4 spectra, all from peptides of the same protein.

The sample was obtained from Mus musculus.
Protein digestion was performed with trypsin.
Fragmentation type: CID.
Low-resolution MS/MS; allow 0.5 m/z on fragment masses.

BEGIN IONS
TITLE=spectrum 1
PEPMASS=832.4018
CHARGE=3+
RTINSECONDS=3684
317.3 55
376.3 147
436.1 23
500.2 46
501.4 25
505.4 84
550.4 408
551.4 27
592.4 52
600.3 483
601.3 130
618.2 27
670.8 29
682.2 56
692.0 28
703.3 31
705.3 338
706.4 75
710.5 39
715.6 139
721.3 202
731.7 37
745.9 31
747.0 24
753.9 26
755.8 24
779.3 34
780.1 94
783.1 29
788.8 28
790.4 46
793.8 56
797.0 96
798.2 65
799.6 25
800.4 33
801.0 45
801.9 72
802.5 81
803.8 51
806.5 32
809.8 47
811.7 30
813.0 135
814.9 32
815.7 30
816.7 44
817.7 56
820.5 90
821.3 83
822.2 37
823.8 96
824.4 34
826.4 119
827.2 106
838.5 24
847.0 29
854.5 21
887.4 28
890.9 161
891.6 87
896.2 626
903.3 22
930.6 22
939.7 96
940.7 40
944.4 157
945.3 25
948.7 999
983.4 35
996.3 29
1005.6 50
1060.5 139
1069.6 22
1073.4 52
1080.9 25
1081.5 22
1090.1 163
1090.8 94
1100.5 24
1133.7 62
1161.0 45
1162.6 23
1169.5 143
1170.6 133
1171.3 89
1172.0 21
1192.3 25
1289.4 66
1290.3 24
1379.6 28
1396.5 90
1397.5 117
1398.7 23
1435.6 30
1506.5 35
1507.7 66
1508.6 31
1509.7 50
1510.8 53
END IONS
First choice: [TMT6plex]-SPADDRLDC[Carbamidomethyl]C[Carbamidomethyl]AGQDSLEK[TMT6plex] [0.99]
Annotated peaks: b1 317.3, y1 376.3, y2 505.4, b8++ 550.4, b4 600.3, b4 isotope 601.3, y4 705.3, y4 isotope 706.4, b5 715.6, b11++ 745.9, y5-H2O 802.5, y12++ 813.0, y5 820.5, precursor-H2O+++ 826.4, b13++ 838.5, y13++ 890.9, b14++ 896.2, b15++ or y14-H2O++ 939.7, y14++ or y6 948.7, y7 1005.6, b17++ 1060.5, y17++ 1090.1, y10 1396.5

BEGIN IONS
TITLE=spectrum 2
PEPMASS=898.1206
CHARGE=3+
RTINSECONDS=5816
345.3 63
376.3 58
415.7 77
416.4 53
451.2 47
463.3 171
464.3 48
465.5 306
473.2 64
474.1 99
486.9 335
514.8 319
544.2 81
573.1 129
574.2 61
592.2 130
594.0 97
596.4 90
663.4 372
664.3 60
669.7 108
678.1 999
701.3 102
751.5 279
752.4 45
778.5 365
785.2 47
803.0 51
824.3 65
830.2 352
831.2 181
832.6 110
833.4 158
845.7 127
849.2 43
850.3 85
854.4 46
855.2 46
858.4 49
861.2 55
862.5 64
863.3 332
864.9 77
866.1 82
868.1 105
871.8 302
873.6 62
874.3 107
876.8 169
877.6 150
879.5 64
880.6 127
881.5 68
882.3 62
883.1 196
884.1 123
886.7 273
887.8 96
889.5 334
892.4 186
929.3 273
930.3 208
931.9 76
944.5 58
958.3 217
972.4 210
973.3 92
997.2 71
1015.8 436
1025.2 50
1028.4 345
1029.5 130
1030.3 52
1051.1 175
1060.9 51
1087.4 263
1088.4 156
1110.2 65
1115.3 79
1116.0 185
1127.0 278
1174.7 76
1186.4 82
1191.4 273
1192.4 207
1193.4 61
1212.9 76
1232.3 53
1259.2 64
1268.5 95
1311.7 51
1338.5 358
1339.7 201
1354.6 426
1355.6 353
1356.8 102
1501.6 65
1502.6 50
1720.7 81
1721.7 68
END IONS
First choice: [TMT6plex]-DEVQEVVYFPAVDH[Carbamidomethyl]DAESK[TMT6plex] [0.90]
Annotated peaks: y2 463.3, y2 isotope 464.3, b2 474.1, y6++ 486.9, b7++ 514.8, y7++ 544.2, b3 573.1, y3 592.2, b8++ 596.4, y4 663.4, y4 isotope 664.3, b9++ 669.7, y10++ 678.1, b4 701.3, y11++ 751.5, b5 830.2, b5 isotope 831.2, y12++ 833.4, y13++ 882.3, precursor-H2O+++ 892.4, b6 929.3, b6 isotope 930.3, y14++ 931.9, b14++ 958.3, y6 972.4, y6 isotope 973.3, b15++ 1015.8, b7 1028.4, b7 isotope 1029.5, b16++ 1051.1, y16++ 1060.9, y7 1087.4, y7 isotope 1088.4, y17++ 1110.2, b17++ 1116.0, y18++ 1174.7, y8 1186.4, b8 1191.4, b8 isotope 1192.4, b9 1338.5, b9 isotope 1339.7, y10 1354.6, y10 isotope 1355.6, y11 1501.6, y11 isotope 1502.6, b13 1720.7, b13 isotope 1721.7

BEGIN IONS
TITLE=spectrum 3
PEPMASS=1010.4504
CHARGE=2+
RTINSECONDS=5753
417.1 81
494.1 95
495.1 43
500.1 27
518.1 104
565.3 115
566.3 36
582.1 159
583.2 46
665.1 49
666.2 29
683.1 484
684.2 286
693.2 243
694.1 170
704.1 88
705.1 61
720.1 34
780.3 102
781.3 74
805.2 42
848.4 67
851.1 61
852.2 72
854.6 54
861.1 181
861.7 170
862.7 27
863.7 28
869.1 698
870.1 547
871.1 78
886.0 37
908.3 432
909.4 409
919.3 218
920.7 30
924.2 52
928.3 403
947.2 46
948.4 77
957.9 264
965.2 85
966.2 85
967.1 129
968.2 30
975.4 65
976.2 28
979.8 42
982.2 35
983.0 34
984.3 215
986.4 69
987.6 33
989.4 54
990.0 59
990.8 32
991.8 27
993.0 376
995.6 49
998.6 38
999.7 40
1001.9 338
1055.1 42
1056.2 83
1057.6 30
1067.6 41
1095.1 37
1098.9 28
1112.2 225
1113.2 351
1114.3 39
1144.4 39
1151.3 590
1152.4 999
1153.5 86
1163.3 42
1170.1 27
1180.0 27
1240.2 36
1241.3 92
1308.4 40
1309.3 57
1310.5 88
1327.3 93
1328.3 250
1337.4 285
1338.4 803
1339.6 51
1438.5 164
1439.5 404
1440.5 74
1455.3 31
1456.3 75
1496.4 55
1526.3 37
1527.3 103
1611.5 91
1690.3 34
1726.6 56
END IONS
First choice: [TMT6plex]-TYAQSQGWWTGDDEF [0.99]
Annotated peaks: b2 494.1, b2 isotope 495.1, b3 565.3, b3 isotope 566.3, y5 582.1, y5 isotope 583.2, y6 683.1, b4 693.2, b5 780.3, y7-H2O 851.1, y7 869.1, b6 908.3, b7 965.2, y9 1112.2, b8 1151.3, y10 1240.2, y11-H2O 1309.3, y11 1327.3, b9 1337.4, b10 1438.5, y12 1455.3, y13 1526.3

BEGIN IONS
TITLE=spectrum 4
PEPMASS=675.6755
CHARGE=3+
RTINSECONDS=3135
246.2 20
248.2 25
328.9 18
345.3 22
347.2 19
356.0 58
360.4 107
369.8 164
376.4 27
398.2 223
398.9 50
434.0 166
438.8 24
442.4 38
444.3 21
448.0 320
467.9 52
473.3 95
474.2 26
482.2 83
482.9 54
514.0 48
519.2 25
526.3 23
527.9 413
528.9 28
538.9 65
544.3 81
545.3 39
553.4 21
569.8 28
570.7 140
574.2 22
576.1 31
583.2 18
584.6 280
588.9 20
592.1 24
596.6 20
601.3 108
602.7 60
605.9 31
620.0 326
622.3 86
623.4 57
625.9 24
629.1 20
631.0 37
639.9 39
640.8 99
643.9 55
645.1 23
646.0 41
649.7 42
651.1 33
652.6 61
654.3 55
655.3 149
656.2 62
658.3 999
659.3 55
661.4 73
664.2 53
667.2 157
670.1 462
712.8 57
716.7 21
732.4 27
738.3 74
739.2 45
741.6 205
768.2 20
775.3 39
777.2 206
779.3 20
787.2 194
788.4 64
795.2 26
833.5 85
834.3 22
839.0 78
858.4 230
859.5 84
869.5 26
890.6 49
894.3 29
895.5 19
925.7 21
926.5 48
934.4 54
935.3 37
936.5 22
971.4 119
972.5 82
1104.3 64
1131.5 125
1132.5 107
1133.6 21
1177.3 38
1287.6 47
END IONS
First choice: [TMT6plex]-GANEHGVC[Carbamidomethyl]IANEAINAR [0.99]
Annotated peaks: y2 246.2, b5++ 369.8, b6++ 398.2, a3 444.3, b7++ 448.0, y4 473.3, y4 isotope 474.2, b8++ 527.9, y5 544.3, y5 isotope 545.3, b9++ 584.6, b4 601.3, b10++ 620.0, y6-H2O 655.3, y6-H2O isotope 656.2, b5 738.3, b5 isotope 739.2, b12++ 741.6, b13++ or y14++ 777.2, y7 787.2, y7 isotope 788.4, b6 795.2, b14++ 833.5, y8 858.4, y8 isotope 859.5, b7 894.3, b7 isotope 895.5, y9 971.4, y9 isotope 972.5, y10 1131.5, y10 isotope 1132.5, y12 1287.6

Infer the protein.
Secernin-1 (Scrn1, Q9CZC8).

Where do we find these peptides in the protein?
DEVQEVVYFPAVDHDAESK (33-51), GANEHGVCIANEAINAR (82-98), TYAQSQGWWTGDDEF (206-220), SPADDRLDCCAGQDSLEK (227-244).

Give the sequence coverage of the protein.
69 out of 414 residues (17%).